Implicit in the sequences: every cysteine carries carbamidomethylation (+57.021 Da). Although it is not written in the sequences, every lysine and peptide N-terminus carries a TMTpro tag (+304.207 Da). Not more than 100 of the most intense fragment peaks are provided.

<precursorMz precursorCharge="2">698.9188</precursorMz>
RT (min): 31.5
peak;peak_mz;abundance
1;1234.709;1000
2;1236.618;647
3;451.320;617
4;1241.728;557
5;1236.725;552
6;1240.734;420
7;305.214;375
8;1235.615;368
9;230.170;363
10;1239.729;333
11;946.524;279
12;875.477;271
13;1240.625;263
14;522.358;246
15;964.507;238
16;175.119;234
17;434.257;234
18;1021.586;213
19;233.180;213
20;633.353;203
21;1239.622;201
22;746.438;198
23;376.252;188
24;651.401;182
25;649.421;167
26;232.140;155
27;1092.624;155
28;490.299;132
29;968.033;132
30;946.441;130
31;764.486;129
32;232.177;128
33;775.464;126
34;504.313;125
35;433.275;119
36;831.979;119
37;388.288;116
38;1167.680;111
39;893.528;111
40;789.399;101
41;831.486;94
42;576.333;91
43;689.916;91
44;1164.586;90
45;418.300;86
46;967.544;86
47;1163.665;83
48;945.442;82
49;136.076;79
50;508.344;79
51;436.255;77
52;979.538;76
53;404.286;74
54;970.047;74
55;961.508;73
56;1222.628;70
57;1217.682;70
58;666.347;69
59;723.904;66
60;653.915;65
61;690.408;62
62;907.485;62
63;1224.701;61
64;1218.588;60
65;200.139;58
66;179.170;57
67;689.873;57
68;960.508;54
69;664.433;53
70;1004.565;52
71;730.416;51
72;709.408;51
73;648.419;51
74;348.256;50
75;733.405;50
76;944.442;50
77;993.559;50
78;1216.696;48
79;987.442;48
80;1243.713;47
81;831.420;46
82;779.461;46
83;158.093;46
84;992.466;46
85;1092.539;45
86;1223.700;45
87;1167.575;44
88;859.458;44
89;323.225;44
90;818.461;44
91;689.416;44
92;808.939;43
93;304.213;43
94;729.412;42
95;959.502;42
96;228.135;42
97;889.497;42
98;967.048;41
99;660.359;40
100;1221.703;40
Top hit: AQELEAK - near certain
PTMs: only the fixed ones
Elemental formula: C49[13C]14H107N11[15N]4O19
Calculated mass: 1395.8219 Da
Precursor error: +0.8 ppm
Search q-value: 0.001
Protein match: Surfeit locus protein 6 (Surf6, P70279)
Residues: 255-261
Observed mass: 1395.823 Da
Stretches of unproven order: none
Identified fragments: 305.214 whole tag, 348.256 a1, 376.252 b1, 451.320 y1, 504.313 b2, 522.358 y2, 633.353 b3, 651.401 y3, 689.916 prec-H2O(2+), 690.408 prec-NH3(2+), 729.412 b4-NH3, 746.438 b4, 764.486 y4, 875.477 b5, 893.528 y5, 946.524 b6, 1004.565 y6-NH3, 1021.586 y6

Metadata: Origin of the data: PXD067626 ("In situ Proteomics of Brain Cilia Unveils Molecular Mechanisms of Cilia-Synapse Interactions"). This one is from Mus musculus. Recorded for this sample: extract: streptavidin-enriched biotinylated proteins; fraction: fraction 4. The digest was prepared with trypsin. Ion dissociation was performed by HCD.